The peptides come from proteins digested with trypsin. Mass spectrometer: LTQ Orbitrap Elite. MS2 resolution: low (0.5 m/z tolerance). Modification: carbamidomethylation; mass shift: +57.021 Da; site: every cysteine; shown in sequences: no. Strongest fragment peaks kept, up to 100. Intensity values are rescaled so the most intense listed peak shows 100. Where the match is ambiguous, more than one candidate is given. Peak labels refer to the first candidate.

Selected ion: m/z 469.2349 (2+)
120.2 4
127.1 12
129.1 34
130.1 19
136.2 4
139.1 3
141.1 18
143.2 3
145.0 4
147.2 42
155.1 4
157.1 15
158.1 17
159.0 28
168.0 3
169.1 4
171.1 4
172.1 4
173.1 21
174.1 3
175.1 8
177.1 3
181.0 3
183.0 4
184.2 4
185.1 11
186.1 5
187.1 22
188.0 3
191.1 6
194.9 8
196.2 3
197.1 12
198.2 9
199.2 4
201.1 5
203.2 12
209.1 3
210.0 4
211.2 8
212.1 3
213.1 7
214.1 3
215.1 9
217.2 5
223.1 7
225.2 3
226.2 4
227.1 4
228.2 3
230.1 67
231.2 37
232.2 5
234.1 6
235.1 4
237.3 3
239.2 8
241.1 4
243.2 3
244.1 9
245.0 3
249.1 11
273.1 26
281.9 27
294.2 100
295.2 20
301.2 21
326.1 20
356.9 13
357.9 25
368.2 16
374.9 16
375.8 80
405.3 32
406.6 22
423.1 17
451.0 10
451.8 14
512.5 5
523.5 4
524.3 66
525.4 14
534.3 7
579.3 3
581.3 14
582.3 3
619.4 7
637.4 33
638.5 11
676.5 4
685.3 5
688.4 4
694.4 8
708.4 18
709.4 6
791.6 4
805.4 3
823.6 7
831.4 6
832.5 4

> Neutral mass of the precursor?
A neutral mass of 936.455 Da follows from (m/z − 1.00728) × 2.

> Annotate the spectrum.
294.2  y2
230.1  b3
524.3  y4
147.2  y1
129.1  y1-H2O
637.4  y5
273.1  a4
301.2  b4
708.4  y6
525.4  y4 isotope
638.5  y5 isotope
619.4  y5-H2O
709.4  y6 isotope
805.4  y7-H2O

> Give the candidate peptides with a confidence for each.
1. GGDALTEFK (prob. 0.99)

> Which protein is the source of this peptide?
Ubiquitin 3 binding protein But2 C-terminal domain-containing protein (FOXG_09557, A0A0J9VCM1), residues 108 to 116.